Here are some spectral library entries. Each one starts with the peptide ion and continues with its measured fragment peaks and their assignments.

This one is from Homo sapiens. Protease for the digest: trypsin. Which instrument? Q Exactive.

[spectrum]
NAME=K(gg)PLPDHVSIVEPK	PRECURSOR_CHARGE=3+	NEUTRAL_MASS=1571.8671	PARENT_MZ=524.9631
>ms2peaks
110.072;81 Imm-H
129.102;43 y1-H2O
136.076;13
147.112;14 y1
156.065;11
175.118;9
183.149;17
187.060;11
226.155;11 y2-H2O
244.165;100 y2
355.196;29 y3-H2O
387.714;14
401.716;23 b6^2+
453.281;14 b3
494.762;16 b8^2+
560.802;17 y10^2+
665.355;29 b5
672.389;35 y6
772.462;11
Certainty: confident, 99%